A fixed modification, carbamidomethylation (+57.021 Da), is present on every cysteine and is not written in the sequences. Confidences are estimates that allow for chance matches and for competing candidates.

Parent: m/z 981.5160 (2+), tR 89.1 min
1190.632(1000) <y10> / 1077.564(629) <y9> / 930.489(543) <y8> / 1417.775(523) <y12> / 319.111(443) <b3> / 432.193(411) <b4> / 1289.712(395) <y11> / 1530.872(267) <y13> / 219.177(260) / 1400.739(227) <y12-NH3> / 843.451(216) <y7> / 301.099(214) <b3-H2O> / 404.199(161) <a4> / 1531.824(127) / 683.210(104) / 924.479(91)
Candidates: {"CSALLQVIFSPLEEEVK": "99%"}
Molecular formula: C88H144N20O28S | Mass error: -0.3 ppm | Bonds covered: 8 of 16 | Observed mass: 1961.017 Da | Residues the ladder does not order: C1-A3, P11-K17

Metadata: Species: Homo sapiens. The sample: material: laser-microdissected glomeruli (FFPE kidney biopsy); clinical group: C3 glomerulonephritis. Protein cleavage by trypsin.